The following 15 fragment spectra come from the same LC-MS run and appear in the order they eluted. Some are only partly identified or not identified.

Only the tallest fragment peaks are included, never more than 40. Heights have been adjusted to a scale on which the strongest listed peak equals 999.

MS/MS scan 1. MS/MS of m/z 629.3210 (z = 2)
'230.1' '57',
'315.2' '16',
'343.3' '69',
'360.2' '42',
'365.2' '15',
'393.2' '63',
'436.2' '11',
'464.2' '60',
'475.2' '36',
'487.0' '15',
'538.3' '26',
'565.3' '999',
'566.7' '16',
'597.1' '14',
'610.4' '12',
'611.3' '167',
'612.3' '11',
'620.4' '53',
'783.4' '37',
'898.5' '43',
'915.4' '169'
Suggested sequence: (tmt)-LPGGGGDDGAGR
How sure: fairly confident, 90%
Molecular formula: C48[13C]4H85N16[15N]O19; Taxon: Homo sapiens; Measured neutral mass: 1256.627 Da
Assigned peaks:
  360.2 y4
  475.2 y5
  915.4 y11
  343.3 b1
  611.3 b5
  783.4 b7
  898.5 b8
  315.2 a1
  620.4 p-H2O 2+
  612.3 b5 M+1

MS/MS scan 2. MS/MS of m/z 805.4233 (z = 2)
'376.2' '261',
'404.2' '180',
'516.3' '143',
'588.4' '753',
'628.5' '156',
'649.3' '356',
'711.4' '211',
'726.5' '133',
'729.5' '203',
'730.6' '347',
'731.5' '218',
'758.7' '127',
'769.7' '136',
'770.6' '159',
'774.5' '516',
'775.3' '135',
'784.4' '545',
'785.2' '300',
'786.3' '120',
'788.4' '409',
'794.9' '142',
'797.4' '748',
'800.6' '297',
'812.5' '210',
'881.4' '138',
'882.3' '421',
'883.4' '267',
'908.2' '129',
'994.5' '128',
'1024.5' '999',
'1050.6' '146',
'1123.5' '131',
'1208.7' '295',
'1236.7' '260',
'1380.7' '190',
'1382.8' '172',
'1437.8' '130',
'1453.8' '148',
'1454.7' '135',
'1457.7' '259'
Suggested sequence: (tmt)-GDLLTPPAPDGDGR
How sure: fairly confident, 90%
Molecular formula: C66[13C]4H113N18[15N]O24; Taxon: Homo sapiens; Measured neutral mass: 1608.832 Da
Assigned peaks:
  404.2 y4
  784.4 y8
  881.4 y9
  1208.7 y12
  628.5 b4
  729.5 b5
  994.5 b8
  711.4 b5-H2O
  785.2 y8 M+1

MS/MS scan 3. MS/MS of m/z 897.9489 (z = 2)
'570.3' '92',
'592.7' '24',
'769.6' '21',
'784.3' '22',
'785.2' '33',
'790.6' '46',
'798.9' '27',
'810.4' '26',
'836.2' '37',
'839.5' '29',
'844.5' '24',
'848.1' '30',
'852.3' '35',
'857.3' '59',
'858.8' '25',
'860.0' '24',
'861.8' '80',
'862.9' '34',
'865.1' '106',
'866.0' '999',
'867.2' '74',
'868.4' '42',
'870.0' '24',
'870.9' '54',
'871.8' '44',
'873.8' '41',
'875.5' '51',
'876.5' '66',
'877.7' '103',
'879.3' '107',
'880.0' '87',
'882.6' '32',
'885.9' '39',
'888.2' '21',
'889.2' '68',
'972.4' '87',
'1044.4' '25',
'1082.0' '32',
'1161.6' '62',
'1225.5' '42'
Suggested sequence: (tmt)-M(ox)SLSSMEVDVQAPR
How sure: fairly confident, 85%
Close rivals: (tmt)-MSLSSM(ox)EVDVQAPR (doubtful, 5%)
Positional isomers that this scan does not fully resolve.
Molecular formula: C71[13C]4H128N19[15N]O26S2; Taxon: Homo sapiens; Measured neutral mass: 1793.883 Da
Assigned peaks, assuming the first:
  570.3 y5
  1044.4 y9
  882.6 b6
  1225.5 b9

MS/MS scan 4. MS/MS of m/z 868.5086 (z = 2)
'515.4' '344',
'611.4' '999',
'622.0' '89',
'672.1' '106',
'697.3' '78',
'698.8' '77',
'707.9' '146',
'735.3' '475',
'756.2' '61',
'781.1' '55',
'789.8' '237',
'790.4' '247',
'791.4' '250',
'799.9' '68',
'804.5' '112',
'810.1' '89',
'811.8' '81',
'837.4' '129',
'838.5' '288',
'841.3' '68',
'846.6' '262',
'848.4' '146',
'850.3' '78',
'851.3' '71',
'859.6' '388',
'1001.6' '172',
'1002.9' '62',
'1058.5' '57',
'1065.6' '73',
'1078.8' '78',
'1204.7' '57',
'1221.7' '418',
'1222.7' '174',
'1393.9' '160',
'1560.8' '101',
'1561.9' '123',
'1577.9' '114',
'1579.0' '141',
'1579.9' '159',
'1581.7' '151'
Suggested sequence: (tmt)-IGDK(tmt)EGALTAFR
How sure: confident, 99%
Molecular formula: C72[13C]8H132N18[15N]2O22; Taxon: Homo sapiens; Measured neutral mass: 1735.003 Da
Assigned peaks:
  735.3 y7
  1221.7 y9
  611.4 y9 2+
  1393.9 y11
  697.3 y11 2+
  515.4 b3
  1001.6 b5
  622.0 b8 2+
  707.9 b10 2+
  1561.9 b11
  846.6 y8-H2O
  1204.7 y9-NH3
  859.6 p-H2O 2+
  1222.7 y9 M+1

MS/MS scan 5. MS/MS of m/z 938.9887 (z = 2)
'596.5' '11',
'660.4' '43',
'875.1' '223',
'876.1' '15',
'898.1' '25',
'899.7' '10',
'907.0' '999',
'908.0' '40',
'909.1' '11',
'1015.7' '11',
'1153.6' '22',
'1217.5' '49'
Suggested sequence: (tmt)-IM(ox)GIPEEEQM(ox)GLLR
How sure: tentative, 60%
Measured neutral mass: 1875.963 Da
Assigned peaks:
  1217.5 y10
  660.4 b4
  1015.7 b7

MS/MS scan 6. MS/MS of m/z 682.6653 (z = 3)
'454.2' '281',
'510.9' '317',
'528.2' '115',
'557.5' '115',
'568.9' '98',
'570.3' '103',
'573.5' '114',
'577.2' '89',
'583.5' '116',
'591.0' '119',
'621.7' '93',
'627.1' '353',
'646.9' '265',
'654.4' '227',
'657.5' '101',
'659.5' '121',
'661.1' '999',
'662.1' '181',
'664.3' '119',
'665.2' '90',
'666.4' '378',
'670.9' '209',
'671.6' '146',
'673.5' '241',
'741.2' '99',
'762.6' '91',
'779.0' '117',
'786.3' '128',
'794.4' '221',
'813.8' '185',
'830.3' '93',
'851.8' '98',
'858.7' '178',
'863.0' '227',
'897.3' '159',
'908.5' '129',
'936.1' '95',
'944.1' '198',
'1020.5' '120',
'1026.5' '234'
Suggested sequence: (tmt)-SDYAQLLEDM(ox)QNAFR
How sure: fairly confident, 90%
Molecular formula: C85[13C]4H137N22[15N]O30S; Taxon: Homo sapiens; Measured neutral mass: 2044.974 Da
Assigned peaks:
  897.3 y7
  1026.5 y8
  570.3 y9 2+
  627.1 y10 2+
  666.4 b4
  794.4 b5
  1020.5 b7
  510.9 b7 2+
  863.0 b13 2+
  577.2 b3-H2O

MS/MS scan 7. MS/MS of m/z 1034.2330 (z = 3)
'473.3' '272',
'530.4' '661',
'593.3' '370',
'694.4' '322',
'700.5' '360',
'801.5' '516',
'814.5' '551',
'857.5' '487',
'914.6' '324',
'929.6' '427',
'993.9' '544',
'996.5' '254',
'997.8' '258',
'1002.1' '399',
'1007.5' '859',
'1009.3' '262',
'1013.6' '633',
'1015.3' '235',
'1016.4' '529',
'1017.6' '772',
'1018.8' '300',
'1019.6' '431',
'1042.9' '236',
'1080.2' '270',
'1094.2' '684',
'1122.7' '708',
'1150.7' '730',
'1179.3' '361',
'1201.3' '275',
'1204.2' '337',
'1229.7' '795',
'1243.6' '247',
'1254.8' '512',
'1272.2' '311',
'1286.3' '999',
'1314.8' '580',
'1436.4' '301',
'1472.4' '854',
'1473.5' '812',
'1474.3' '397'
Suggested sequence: (tmt)-SLYTYC(cam)PETEEINK(tmt)LTGIGPK(tmt)
How sure: confident, 99%
Molecular formula: C131[13C]12H229N28[15N]3O42S; Taxon: Homo sapiens; Measured neutral mass: 3099.677 Da
Assigned peaks:
  473.3 y2
  530.4 y3
  700.5 y5
  801.5 y6
  914.6 y7
  814.5 y11 2+
  929.6 y13 2+
  993.9 y14 2+
  1042.9 y15 2+
  1122.7 y16 2+
  1204.2 y17 2+
  1254.8 y18 2+
  593.3 b3
  694.4 b4
  857.5 b5
  1017.6 b6
  1243.6 b8
  1094.2 b14 2+
  1150.7 b15 2+
  1201.3 b16 2+
  1229.7 b17 2+
  1286.3 b18 2+
  1314.8 b19 2+

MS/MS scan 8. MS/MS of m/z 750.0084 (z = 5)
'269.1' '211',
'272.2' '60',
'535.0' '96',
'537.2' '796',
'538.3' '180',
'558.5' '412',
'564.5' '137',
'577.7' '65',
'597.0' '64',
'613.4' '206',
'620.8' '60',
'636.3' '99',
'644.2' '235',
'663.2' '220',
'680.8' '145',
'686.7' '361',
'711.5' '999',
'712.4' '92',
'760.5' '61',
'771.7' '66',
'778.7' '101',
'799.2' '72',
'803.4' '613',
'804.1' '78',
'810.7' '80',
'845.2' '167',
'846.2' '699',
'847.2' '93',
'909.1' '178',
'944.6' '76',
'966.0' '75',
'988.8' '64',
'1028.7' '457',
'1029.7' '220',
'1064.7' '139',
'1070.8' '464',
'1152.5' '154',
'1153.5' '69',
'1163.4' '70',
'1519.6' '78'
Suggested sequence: (tmt)-K(tmt)PAAGLSAAPVPTAPAAGAPLM(ox)DFGNDFVPPAPR
How sure: fairly confident, 90%
Molecular formula: C165[13C]8H271N41[15N]2O47S; Taxon: Homo sapiens; Measured neutral mass: 3745.006 Da
Assigned peaks:
  272.2 y2
  537.2 y5
  269.1 y5 2+
  636.3 y6
  845.2 y15 2+
  909.1 y17 2+
  944.6 y18 2+
  1028.7 y20 2+
  1163.4 y23 2+
  577.7 b8 2+
  613.4 b9 2+
  711.5 b11 2+
  810.7 b13 2+
  846.2 b14 2+
  966.0 b17 2+
  538.3 y5 M+1

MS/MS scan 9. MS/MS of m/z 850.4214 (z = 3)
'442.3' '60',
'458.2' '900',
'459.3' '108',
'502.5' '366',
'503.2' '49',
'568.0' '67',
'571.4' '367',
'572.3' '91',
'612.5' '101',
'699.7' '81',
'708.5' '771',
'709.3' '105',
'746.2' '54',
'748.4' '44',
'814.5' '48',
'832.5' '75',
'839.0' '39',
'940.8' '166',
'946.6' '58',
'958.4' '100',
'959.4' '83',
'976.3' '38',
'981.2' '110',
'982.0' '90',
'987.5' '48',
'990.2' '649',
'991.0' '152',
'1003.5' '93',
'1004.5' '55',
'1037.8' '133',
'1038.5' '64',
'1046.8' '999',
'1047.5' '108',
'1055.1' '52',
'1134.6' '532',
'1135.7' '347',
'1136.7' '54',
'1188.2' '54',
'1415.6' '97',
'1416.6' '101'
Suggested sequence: (tmt)-IVGIGYNGMPNGC(cam)SDDVLPWR
How sure: confident, 99%
Molecular formula: C109[13C]4H174N29[15N]O33S2; Taxon: Homo sapiens; Measured neutral mass: 2548.242 Da
Assigned peaks:
  458.2 y3
  571.4 y4
  987.5 y8
  1415.6 y12
  708.5 y12 2+
  442.3 b2
  612.5 b4
  832.5 b6
  946.6 b7
  1003.5 b8
  502.5 b8 2+
  1134.6 b9
  990.2 b17 2+
  1046.8 b18 2+
  1188.2 b20 2+
  814.5 b6-H2O
  981.2 b17-H2O 2+
  1037.8 b18-H2O 2+
  940.8 y16 2+ or b16 2+
  459.3 y3 M+1
  572.3 y4 M+1
  1004.5 b8 M+1
  1135.7 b9 M+1
  1416.6 y12 M+1

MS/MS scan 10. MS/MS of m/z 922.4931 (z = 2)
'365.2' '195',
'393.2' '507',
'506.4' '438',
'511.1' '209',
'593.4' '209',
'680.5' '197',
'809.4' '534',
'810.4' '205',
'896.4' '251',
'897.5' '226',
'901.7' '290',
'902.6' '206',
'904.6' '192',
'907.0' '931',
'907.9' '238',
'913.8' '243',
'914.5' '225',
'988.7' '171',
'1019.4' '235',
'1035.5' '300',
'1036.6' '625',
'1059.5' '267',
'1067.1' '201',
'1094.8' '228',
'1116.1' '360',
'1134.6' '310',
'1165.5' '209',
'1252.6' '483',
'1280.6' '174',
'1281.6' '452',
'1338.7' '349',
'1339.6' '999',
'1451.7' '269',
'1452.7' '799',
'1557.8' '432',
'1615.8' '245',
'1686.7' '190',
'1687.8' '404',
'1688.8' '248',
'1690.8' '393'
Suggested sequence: (tmt)-YLSSENPLFFELR
How sure: confident, 98%
Molecular formula: C84[13C]4H131N18[15N]O24; Taxon: Homo sapiens; Measured neutral mass: 1842.972 Da
Assigned peaks:
  1035.5 y8
  1338.7 y11
  1451.7 y12
  393.2 b1
  506.4 b2
  593.4 b3
  680.5 b4
  809.4 b5
  1280.6 b9
  365.2 a1
  810.4 b5 M+1

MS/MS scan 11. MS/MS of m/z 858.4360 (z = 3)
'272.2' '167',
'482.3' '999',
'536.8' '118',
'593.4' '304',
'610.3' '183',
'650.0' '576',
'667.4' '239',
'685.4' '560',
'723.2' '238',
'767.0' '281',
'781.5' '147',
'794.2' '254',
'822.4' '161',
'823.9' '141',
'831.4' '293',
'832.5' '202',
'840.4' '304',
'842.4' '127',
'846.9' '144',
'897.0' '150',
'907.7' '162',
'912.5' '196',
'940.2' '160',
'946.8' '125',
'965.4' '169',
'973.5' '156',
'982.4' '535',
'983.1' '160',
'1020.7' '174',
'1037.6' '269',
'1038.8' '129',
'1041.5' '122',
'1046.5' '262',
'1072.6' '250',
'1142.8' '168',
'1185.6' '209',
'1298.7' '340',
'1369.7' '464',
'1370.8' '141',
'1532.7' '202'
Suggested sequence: (tmt)-AMDPEAEVLLAYEMNGQPLPR
How sure: confident, 99%
Molecular formula: C110[13C]4H182N27[15N]O35S2; Taxon: Homo sapiens; Measured neutral mass: 2572.286 Da
Assigned peaks:
  272.2 y2
  482.3 y4
  610.3 y5
  667.4 y6
  781.5 y7
  912.5 y8
  1041.5 y9
  965.4 y17 2+
  1072.6 b8
  536.8 b8 2+
  1185.6 b9
  1298.7 b10
  650.0 b10 2+
  1369.7 b11
  685.4 b11 2+
  1532.7 b12
  767.0 b12 2+
  831.4 b13 2+
  897.0 b14 2+
  982.4 b16 2+
  1046.5 b17 2+
  822.4 b13-H2O 2+
  1037.6 b17-H2O 2+
  1142.8 b19-H2O 2+
  593.4 b9 2+ or y5-NH3
  973.5 b7 or b16-H2O 2+
  1370.8 b11 M+1

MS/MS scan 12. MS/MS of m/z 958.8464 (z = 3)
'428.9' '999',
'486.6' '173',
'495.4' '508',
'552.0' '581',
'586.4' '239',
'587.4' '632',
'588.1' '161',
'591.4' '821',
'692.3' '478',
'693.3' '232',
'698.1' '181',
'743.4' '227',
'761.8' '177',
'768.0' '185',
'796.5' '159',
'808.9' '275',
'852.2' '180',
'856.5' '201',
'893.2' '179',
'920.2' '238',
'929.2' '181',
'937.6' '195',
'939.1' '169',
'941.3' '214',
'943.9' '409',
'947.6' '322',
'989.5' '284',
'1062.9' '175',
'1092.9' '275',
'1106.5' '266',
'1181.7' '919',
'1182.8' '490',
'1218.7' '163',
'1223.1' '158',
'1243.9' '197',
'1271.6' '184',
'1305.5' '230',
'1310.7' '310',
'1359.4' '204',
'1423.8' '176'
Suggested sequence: (tmt)-C(cam)TSNPAEIAMFLEPLDLPNK(tmt)R
How sure: fairly confident, 90%
Molecular formula: C121[13C]8H210N30[15N]2O37S2; Taxon: Homo sapiens; Measured neutral mass: 2873.517 Da
Assigned peaks:
  743.4 y4
  856.5 y5
  428.9 y5 2+
  486.6 y6 2+
  1181.7 y8
  591.4 y8 2+
  1310.7 y9
  1423.8 y10
  692.3 b4
  989.5 b7
  495.4 b7 2+
  552.0 b8 2+
  587.4 b9 2+
  943.9 y14 2+ or b15-H2O 2+
  693.3 b4 M+1
  1182.8 y8 M+1

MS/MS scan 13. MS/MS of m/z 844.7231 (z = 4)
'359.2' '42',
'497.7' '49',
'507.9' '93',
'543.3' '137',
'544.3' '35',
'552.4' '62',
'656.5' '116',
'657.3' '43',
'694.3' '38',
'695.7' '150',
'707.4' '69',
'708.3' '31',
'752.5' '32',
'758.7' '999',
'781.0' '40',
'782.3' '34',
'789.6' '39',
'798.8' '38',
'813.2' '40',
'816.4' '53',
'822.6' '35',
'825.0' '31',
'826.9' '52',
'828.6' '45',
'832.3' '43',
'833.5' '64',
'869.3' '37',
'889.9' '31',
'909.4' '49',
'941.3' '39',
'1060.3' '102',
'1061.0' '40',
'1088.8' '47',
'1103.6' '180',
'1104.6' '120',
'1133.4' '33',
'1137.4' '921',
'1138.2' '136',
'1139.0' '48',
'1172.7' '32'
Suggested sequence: (tmt)-LTLVC(cam)ESAPGPITM(ox)DLTGDLEALK(tmt)K(tmt)
How sure: fairly confident, 90%
Molecular formula: C140[13C]12H258N31[15N]3O46S2; Taxon: Homo sapiens; Measured neutral mass: 3374.863 Da
Assigned peaks:
  1060.3 y15 2+
  1088.8 y16 2+
  1137.4 y17 2+
  758.7 y17 3+
  656.5 b4
  816.4 b5
  1103.6 b8
  828.6 y3-H2O
  657.3 b4 M+1
  1104.6 b8 M+1

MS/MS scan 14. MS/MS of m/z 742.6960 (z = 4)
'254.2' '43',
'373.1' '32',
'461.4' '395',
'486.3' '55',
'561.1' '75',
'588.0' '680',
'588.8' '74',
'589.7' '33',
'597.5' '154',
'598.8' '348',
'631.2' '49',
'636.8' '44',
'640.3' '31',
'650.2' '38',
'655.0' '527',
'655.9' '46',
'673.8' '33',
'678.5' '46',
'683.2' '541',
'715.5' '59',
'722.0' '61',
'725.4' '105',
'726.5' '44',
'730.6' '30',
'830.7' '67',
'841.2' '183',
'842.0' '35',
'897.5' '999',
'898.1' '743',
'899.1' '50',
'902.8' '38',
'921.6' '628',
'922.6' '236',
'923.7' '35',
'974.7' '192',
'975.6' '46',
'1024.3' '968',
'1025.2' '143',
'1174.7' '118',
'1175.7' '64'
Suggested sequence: (tmt)-SC(cam)LITFK(tmt)PGAFIPGVPVQPVLLR
How sure: fairly confident, 90%
Molecular formula: C135[13C]8H233N31[15N]2O32S; Taxon: Homo sapiens; Measured neutral mass: 2966.755 Da
Assigned peaks:
  597.5 y5
  725.4 y6
  921.6 y8
  461.4 y8 2+
  1174.7 y11
  588.0 y11 2+
  830.7 y16 2+
  655.0 b7 2+
  841.2 b11 2+
  897.5 b12 2+
  974.7 b14 2+
  1024.3 b15 2+
  726.5 y6 M+1
  922.6 y8 M+1
  1175.7 y11 M+1

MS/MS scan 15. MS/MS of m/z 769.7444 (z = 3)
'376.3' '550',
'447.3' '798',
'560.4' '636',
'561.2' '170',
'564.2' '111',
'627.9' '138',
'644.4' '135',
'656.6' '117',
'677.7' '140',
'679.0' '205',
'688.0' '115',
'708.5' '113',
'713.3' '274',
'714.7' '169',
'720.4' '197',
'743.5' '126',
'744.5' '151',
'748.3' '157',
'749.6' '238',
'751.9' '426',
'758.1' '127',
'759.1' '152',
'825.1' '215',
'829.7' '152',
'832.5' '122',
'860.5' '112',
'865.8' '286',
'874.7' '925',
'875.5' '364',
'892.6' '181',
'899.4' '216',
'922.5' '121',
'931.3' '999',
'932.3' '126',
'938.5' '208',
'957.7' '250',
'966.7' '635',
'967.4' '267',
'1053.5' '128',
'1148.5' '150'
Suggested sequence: (ac)-SASGVLSFTQQGWEQVLAK(tmt)
How sure: confident, 99%
Molecular formula: C101[13C]4H164N25[15N]O32; Taxon: Homo sapiens; Measured neutral mass: 2306.211 Da
Assigned peaks:
  376.3 y1
  447.3 y2
  560.4 y3
  708.5 y10 2+
  759.1 y11 2+
  832.5 y12 2+
  892.6 b9
  1148.5 b11
  825.1 b15 2+
  874.7 b16 2+
  931.3 b17 2+
  966.7 b18 2+
  751.9 b14-H2O 2+
  957.7 b18-H2O 2+
  644.4 b7 or y9 2+
  561.2 y3 M+1

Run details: The sample under study is from Homo sapiens. The sample: fraction: 17. Proteins were digested with trypsin. Precursors were fragmented using CID; instrument: Orbitrap Fusion Lumos. Fragments were measured at unit resolution, so match them within 0.5 m/z.